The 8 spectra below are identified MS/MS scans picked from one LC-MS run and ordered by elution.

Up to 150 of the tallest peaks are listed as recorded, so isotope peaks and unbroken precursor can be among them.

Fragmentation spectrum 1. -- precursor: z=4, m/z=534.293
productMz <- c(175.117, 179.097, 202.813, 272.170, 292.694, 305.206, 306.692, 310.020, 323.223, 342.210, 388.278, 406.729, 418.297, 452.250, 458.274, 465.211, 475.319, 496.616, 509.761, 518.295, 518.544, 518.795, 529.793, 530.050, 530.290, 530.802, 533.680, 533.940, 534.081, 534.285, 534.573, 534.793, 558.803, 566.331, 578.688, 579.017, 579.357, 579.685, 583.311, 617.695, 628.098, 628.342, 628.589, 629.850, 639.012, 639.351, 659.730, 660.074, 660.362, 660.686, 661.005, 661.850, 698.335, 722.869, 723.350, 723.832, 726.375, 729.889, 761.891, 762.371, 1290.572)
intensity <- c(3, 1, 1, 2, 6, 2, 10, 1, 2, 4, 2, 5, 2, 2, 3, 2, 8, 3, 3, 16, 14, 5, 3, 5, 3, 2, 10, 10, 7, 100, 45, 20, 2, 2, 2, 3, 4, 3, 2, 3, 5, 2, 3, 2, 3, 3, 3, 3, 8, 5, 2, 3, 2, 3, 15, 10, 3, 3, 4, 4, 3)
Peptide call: [+304.2071]-LGHAEQK[+304.2071]DEM[+15.9949]VPR
Certainty: very strong
Mods: a TMTpro tag on the N-terminus, a TMTpro tag on K7 and oxidation on M10 | Formula: C79[13C]14H154N22[15N]4O28S | Calculated mass: 2133.1498 Da | Observed mass: 2133.143 Da
Fragment annotation: 175.117 y1, 272.170 y2, 661.850 y8^2+, 726.375 y9^2+, 761.891 y10^2+, 418.297 b1, 475.319 b2, 306.692 b3^2+, 342.210 b4^2+, 406.729 b5^2+, 458.274 b7^3+, 496.616 b8^3+, 629.850 y8-64^2+, 729.889 y10-64^2+, 518.295 parent-64^4+, 529.793 parent-18^4+, 518.544 parent-64^4+ isotope, 518.795 parent-64^4+ 2nd isotope

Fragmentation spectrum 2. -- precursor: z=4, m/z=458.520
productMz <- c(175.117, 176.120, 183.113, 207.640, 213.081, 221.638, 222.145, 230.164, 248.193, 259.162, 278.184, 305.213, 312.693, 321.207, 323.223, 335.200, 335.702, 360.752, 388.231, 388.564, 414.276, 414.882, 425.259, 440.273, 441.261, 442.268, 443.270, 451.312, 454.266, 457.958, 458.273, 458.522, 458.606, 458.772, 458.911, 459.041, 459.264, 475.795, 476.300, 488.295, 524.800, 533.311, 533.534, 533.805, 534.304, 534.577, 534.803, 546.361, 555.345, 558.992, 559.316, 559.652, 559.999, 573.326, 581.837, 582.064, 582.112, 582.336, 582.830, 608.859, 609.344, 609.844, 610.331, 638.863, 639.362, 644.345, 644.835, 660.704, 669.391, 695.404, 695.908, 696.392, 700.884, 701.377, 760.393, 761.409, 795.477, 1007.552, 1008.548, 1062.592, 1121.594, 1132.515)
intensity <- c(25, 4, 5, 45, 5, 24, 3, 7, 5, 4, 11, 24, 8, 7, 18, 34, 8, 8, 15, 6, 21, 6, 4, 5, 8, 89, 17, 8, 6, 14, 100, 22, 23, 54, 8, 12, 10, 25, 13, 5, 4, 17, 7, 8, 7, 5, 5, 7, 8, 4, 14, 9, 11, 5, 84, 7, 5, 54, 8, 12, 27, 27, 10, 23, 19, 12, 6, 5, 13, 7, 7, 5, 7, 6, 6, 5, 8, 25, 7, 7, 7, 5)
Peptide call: [+304.2071]-HLNPDTELK[+304.2071]R
Certainty: very strong
Mods: a TMTpro tag on the N-terminus and a TMTpro tag on K9 | Formula: C68[13C]14H137N19[15N]4O23 | Calculated mass: 1830.0609 Da | Observed mass: 1830.051 Da
Fragment annotation: 175.117 y1, 360.752 y3^2+, 475.795 y5^2+, 533.311 y6^2+, 581.837 y7^2+, 388.231 y7^3+, 638.863 y8^2+, 695.404 y9^2+, 442.268 b1, 221.638 b1^2+, 555.345 b2, 278.184 b2^2+, 669.391 b3, 335.200 b3^2+, 524.800 y6-17^2+, 573.326 y7-17^2+, 414.276 a1, 454.266 parent-17^4+, 305.213 cleaved tag, 176.120 y1 isotope, 335.702 b3^2+ isotope, 388.564 y7^3+ isotope, 443.270 b1 isotope, 476.300 y5^2+ isotope, 582.336 y7^2+ isotope, 639.362 y8^2+ isotope, 695.908 y9^2+ isotope

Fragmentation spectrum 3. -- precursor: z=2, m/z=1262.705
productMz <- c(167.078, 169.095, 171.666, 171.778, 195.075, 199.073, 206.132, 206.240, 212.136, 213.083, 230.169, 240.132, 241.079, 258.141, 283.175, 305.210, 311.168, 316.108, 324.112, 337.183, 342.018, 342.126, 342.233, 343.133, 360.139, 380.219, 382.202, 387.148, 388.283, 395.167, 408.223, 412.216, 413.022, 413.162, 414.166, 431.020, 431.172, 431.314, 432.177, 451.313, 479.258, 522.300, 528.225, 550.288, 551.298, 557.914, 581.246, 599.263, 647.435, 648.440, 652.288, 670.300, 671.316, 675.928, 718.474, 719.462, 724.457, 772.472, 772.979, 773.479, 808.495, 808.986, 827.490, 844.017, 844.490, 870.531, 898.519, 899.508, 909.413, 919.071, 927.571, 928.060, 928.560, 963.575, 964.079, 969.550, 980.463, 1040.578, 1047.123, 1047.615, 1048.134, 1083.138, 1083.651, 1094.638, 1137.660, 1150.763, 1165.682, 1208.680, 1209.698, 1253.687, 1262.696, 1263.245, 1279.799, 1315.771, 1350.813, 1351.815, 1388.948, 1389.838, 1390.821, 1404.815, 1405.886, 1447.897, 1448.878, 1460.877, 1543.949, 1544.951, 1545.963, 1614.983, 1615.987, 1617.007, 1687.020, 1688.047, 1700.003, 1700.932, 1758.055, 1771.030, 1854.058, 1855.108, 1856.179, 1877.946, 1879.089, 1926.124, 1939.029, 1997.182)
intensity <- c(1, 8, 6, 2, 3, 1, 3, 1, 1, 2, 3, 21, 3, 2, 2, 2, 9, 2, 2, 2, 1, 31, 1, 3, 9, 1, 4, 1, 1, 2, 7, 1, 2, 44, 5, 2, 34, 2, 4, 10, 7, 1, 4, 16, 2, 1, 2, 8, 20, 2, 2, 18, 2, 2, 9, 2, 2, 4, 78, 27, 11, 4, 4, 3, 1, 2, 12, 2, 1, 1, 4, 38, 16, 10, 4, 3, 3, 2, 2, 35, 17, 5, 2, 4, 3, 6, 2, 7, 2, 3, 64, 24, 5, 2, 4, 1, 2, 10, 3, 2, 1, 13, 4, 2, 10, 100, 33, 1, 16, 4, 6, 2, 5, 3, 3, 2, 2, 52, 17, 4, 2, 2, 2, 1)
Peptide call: [+42.0106]-SETAPAAPAAAPPAEK[+304.2071]APVK[+304.2071]
Certainty: very strong
Mods: acetylation on the N-terminus, a TMTpro tag on K16 and a TMTpro tag on K20 | Formula: C101[13C]14H188N24[15N]4O34 | Calculated mass: 2523.4194 Da | Observed mass: 2523.395 Da
Fragment annotation: 451.313 y1, 647.435 y3, 718.474 y4, 1150.763 y5, 1279.799 y6, 1447.897 y8, 1544.951 y9, 1615.987 y10, 808.495 y10^2+, 1687.020 y11, 844.017 y11^2+, 1758.055 y12, 1855.108 y13, 928.060 y13^2+, 1926.124 y14, 963.575 y14^2+, 1997.182 y15, 1047.615 y16^2+, 1083.138 y17^2+, 360.139 b3, 431.172 b4, 528.225 b5, 599.263 b6, 670.300 b7, 909.413 b10, 980.463 b11, 870.531 y12-18^2+, 241.079 b2-18, 342.126 b3-18, 413.162 b4-18, 581.246 b6-18, 652.288 b7-18, 1253.687 parent-18^2+, 1262.696 parent^2+, 169.095 int(AP), 240.132 int(APA), 311.168 int(APAA), 337.183 int(PAAP), 408.223 int(PAAPA), 479.258 int(PAAPAA), 827.490 int(PPAEK[+304.2071]), 898.519 int(PPAEK[+304.2071]A), 305.210 cleaved tag, 343.133 b3-18 isotope, 414.166 b4-18 isotope, 432.177 b4 isotope, 648.440 y3 isotope, 928.560 y13^2+ isotope, 964.079 y14^2+ isotope, 1545.963 y9 isotope

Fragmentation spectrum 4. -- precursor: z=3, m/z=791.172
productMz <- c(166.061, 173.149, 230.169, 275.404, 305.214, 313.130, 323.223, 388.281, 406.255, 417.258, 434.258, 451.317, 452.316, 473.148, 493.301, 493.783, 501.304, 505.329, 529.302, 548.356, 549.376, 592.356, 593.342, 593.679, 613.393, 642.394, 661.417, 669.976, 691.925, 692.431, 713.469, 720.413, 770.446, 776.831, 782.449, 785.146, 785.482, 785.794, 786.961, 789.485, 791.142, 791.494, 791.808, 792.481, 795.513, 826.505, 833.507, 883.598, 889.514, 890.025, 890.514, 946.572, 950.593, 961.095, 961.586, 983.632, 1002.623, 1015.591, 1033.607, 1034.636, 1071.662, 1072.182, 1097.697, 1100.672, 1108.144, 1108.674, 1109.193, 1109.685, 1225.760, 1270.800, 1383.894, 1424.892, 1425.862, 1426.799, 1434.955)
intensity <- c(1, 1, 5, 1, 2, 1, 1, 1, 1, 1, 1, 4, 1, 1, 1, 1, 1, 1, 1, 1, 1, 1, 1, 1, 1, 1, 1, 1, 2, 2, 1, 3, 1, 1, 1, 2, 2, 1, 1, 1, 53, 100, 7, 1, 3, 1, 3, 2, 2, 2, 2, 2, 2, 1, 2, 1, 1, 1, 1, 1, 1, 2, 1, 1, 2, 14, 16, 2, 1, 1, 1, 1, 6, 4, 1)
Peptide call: [+304.2071]-TVSQIISLQTLK[+304.2071]K[+304.2071]
Certainty: very strong
Mods: a TMTpro tag on the N-terminus, a TMTpro tag on K12 and a TMTpro tag on K13 | Formula: C89[13C]21H194N20[15N]6O29 | Calculated mass: 2370.5032 Da | Observed mass: 2370.494 Da
Fragment annotation: 451.317 y1, 883.598 y2, 549.376 y4^2+, 613.393 y5^2+, 713.469 y7^2+, 983.632 y12^2+, 406.255 b1, 505.329 b2, 592.356 b3, 720.413 b4, 833.507 b5, 946.572 b6, 1033.607 b7, 961.095 b12^2+, 1015.591 b7-18, 305.214 cleaved tag, 452.316 y1 isotope

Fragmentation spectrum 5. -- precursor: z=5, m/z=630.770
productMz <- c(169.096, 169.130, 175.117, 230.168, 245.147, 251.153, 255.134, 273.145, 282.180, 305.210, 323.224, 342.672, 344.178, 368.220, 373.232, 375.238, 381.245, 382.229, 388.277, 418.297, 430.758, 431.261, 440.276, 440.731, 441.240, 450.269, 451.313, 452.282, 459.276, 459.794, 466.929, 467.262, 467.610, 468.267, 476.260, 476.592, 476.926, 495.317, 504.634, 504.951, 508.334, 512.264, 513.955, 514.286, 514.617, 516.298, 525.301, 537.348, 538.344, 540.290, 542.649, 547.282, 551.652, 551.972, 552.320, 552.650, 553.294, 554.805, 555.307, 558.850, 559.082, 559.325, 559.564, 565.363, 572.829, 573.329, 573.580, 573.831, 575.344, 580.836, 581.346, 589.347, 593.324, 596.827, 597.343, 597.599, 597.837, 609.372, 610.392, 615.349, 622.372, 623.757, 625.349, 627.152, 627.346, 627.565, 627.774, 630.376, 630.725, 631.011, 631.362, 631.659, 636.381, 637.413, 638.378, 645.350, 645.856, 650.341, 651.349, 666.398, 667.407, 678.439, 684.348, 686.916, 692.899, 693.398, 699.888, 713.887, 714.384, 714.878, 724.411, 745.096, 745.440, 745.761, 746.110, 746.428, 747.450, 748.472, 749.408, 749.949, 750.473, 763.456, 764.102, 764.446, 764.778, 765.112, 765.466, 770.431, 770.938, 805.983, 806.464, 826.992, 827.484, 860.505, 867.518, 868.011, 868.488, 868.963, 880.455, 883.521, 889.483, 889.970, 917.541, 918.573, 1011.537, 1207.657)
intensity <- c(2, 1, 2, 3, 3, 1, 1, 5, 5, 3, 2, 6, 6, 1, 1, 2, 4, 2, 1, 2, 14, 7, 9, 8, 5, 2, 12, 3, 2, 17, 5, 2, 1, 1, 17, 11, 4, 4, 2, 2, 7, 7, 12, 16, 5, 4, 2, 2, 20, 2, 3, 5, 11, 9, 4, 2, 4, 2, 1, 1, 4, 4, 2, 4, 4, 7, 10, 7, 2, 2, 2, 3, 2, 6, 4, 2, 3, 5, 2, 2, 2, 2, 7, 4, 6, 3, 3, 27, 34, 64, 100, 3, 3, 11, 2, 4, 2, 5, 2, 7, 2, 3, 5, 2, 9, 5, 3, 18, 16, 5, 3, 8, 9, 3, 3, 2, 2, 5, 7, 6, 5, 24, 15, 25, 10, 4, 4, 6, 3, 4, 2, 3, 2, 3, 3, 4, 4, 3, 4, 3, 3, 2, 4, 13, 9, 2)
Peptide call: [+304.2071]-FVNLGIEPPK[+304.2071]GVLLFGPPGTGK[+304.2071]
Certainty: strong
Mods: a TMTpro tag on the N-terminus, a TMTpro tag on K10 and a TMTpro tag on K22 | Formula: C131[13C]21H244N28[15N]6O36 | Calculated mass: 3148.8834 Da | Observed mass: 3148.814 Da
Fragment annotation: 451.313 y1, 508.334 y2, 609.372 y3, 666.398 y4, 763.456 y5, 382.229 y5^2+, 860.505 y6, 430.758 y6^2+, 917.541 y7, 459.276 y7^2+, 589.347 y9^2+, 452.282 b1, 745.440 y5-18, 746.428 y5-17, 373.232 y5-18^2+, 450.269 y7-18^2+, 580.836 y9-17^2+, 686.916 y11-17^2+, 305.210 cleaved tag, 431.261 y6^2+ isotope, 667.407 y4 isotope

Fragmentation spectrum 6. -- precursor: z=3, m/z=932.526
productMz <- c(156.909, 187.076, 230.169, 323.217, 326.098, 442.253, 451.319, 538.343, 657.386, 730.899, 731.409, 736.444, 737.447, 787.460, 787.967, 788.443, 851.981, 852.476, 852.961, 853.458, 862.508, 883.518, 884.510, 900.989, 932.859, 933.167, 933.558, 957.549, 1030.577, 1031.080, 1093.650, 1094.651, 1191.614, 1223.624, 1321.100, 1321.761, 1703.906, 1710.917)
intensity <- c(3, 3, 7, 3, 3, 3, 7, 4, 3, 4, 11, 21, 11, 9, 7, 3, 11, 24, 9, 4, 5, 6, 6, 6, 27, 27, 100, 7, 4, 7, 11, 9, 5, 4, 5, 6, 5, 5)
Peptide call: [+304.2071]-DK[+304.2071]ISSSSFIEPIFPTSK[+304.2071]
Certainty: strong
Mods: a TMTpro tag on the N-terminus, a TMTpro tag on K2 and a TMTpro tag on K17 | Formula: C110[13C]21H210N22[15N]6O37 | Calculated mass: 2794.5938 Da | Observed mass: 2794.556 Da
Fragment annotation: 451.319 y1, 538.343 y2, 736.444 y4, 883.518 y5, 1093.650 y7, 657.386 b7^2+, 730.899 b8^2+, 787.460 b9^2+, 851.981 b10^2+, 1030.577 b13^2+, 737.447 y4 isotope, 787.967 b9^2+ isotope, 1031.080 b13^2+ isotope, 1094.651 y7 isotope

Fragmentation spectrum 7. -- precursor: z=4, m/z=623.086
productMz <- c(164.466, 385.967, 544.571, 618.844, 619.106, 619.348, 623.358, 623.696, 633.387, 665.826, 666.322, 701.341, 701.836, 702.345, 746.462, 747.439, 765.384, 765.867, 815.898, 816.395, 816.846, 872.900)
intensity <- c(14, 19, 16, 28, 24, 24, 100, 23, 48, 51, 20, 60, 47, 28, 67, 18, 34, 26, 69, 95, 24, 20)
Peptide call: [+304.2071]-LAGSLLTQALESHAEGFRER
Certainty: strong
Mods: a TMTpro tag on the N-terminus | Formula: C102[13C]7H178N30[15N]2O34 | Calculated mass: 2488.3359 Da | Observed mass: 2488.315 Da
Fragment annotation: 665.826 y11^2+, 701.341 y12^2+, 765.384 y13^2+, 815.898 y14^2+, 633.387 b4, 746.462 b5, 618.844 parent-17^4+, 666.322 y11^2+ isotope, 816.395 y14^2+ isotope

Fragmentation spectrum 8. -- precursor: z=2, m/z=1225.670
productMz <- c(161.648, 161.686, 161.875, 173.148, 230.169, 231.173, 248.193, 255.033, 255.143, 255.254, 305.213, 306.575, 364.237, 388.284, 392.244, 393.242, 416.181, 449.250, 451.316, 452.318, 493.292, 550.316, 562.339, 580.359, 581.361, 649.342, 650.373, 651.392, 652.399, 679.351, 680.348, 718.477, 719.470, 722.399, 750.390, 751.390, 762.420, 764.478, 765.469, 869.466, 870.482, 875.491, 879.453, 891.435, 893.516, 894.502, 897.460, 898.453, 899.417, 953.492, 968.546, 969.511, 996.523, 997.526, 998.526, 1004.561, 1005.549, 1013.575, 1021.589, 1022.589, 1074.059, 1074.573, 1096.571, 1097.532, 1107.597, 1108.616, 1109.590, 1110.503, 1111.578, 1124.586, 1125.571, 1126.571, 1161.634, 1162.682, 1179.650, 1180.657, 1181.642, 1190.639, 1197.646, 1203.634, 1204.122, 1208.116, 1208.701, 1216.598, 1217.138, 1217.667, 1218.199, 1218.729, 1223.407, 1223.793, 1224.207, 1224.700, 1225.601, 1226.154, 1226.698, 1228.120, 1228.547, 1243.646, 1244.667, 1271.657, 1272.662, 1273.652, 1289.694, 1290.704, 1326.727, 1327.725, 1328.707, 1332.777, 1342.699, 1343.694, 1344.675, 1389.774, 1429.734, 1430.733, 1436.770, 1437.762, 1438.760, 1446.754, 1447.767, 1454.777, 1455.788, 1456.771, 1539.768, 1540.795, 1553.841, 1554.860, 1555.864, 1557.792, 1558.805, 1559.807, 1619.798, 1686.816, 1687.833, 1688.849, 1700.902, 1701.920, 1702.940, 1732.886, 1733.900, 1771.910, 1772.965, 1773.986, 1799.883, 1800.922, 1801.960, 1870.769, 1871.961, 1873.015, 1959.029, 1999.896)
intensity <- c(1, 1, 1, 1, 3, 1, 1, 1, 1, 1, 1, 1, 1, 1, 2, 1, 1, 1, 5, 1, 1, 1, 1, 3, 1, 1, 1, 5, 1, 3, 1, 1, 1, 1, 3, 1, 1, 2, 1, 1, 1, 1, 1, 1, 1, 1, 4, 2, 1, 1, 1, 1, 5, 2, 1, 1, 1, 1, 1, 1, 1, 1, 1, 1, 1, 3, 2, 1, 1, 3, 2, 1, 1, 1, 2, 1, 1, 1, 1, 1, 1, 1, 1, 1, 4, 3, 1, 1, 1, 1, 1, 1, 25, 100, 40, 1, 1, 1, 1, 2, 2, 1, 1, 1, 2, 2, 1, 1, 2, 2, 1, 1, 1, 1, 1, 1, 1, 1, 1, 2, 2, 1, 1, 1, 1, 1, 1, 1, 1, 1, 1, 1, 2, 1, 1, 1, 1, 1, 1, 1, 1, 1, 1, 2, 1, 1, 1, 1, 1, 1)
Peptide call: [+304.2071]-SEGALELADVSNELPGLK[+304.2071]
Certainty: strong
Mods: a TMTpro tag on the N-terminus and a TMTpro tag on K18 | Formula: C95[13C]14H182N22[15N]4O36 | Calculated mass: 2449.3561 Da | Observed mass: 2449.325 Da
Fragment annotation: 451.316 y1, 718.477 y4, 392.244 b1, 649.342 b4, 762.420 b5, 1004.561 b7, 1190.639 b9, 1289.694 b10, 1619.798 b13, 1732.886 b14, 1271.657 b10-18, 493.292 a2, 550.316 a3, 305.213 cleaved tag, 452.318 y1 isotope, 1272.662 b10-18 isotope, 1290.704 b10 isotope, 1733.900 b14 isotope
Probably co-isolated: [+304.2071]-STGEAFVQFASQEIAEK[+304.2071], 2+, precursor 1225.64. Ions: 580.359 y2, 651.392 y3, 679.351 b4, 750.390 b5, 764.478 y4, 897.460 b6, 996.523 b7, 1108.616 y7, 1124.586 b8, 1179.650 y8, 1342.699 b10, 1454.777 y10, 1553.841 y11, 1686.816 b13, 1700.902 y12

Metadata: The study covers Homo sapiens and Bos taurus. Sample conditions: strain: Expi293; material: cell line tryptic peptides; treatment: Tris quench. Proteins were proteolysed with trypsin. For these measurements the instrument was Orbitrap Ascend and fragmentation was done by HCD.